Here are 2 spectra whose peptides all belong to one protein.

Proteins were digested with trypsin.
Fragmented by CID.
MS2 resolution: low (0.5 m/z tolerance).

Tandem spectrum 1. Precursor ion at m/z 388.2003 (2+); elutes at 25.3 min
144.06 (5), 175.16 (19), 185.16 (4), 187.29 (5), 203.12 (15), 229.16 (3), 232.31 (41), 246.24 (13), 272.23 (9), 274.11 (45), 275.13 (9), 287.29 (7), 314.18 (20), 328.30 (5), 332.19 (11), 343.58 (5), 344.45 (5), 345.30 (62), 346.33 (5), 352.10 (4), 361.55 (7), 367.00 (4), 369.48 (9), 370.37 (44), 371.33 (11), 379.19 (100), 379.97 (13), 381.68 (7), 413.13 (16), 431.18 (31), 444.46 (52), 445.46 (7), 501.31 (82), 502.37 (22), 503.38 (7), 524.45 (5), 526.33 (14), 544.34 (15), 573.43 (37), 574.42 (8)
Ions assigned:
y2 +GR: 232.31
y3 +L: 345.30
y4 +V: 444.46
y5 +E: 573.43
y5++: 287.29
b2 +DS: 203.12
b3 +E: 332.19
b4 +V: 431.18
b5 +L: 544.34
y3-NH3: 328.30
b2-H2O: 185.16
b3-H2O: 314.18
b5-H2O: 526.33
y1 or a2: 175.16
prec-H2O++: 379.19
y4 isotope: 445.46
y5 isotope: 574.42
Peptide matches:
* DSEVLGR [very high, 99%]

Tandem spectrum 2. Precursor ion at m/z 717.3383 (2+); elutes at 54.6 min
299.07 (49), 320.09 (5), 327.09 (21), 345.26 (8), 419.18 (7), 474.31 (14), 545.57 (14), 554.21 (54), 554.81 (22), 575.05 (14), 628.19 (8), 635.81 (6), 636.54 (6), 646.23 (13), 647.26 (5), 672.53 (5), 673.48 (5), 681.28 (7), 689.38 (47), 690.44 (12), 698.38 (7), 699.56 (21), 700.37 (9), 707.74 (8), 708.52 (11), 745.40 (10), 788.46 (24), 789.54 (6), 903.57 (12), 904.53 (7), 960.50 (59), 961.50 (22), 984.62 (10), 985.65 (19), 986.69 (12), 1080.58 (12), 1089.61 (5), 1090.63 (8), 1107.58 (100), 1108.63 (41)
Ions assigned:
y3 +GLR: 345.26
y5 +TE: 575.05
y6 +N: 689.38
y7 +V: 788.46
y8 +D: 903.57
y9 +G: 960.50
y10 +F: 1107.58
y10++: 554.21
y11++ +Y: 635.81
b2 +YY: 327.09
b5 +FGD: 646.23
b6 +V: 745.40
y6-NH3: 672.53
y10-NH3: 1090.63
b5-H2O: 628.19
a2: 299.07
y4 or b3: 474.31
prec-H2O++: 708.52
b5 isotope: 647.26
y6 isotope: 690.44
y7 isotope: 789.54
y8 isotope: 904.53
y9 isotope: 961.50
y10 isotope: 1108.63
Peptide matches:
* YYFGDVNTEGLR [very high, 99%]

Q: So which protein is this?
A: Glycosyl hydrolase family 67 N-terminus (SAMN02745229_03857, A0A1M6F6W8, Butyrivibrio fibrisolvens).

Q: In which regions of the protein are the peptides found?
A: DSEVLGR (298-304), YYFGDVNTEGLR (350-361).

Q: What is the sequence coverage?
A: Out of 1006 residues, 19; that is 2%.